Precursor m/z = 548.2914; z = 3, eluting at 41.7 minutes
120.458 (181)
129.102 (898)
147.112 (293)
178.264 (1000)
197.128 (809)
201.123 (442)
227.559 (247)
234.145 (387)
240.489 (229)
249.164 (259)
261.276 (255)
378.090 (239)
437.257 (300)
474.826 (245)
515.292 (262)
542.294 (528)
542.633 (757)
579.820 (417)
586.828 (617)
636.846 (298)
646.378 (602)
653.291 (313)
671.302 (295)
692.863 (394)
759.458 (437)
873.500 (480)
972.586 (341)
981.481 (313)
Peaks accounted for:
* 147.112 = y1 +K
* 646.378 = y5
* 759.458 = y6 +I
* 873.500 = y7 +N
* 437.257 = y7 2+
* 972.586 = y8 +V
* 579.820 = y10 2+ +GE
* 636.846 = y11 2+ +N
* 671.302 = b6
* 129.102 = y1-H2O
* 692.863 = y12-NH3 2+
* 653.291 = b6-H2O
* 542.294 = precursor-H2O 3+
* 542.633 = precursor-H2O 3+ M+1
Sequences that fit:
1. QLENGEVNIEELKK (99%)
Modifications: none
Elemental formula: C70H119N19O26
Theoretical neutral mass: 1641.8574 Da
Cleavages seen: 7 of 13
Source protein: Dual specificity calcium/calmodulin-dependent 3',5'-cyclic nucleotide phosphodiesterase 1B (Pde1b, Q01065)
Protein positions: 44-57
Order not shown by the fragments: Q1-E3, G5-E6, E10-K13

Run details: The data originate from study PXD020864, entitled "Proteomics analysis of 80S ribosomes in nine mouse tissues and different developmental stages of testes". The material is from Mus musculus. Sample conditions: material: brain; time: adult; extract: 80S ribosome (monosome) proteins. Digested with trypsin. Fragment spectra were generated by HCD and measured on Orbitrap Fusion Lumos.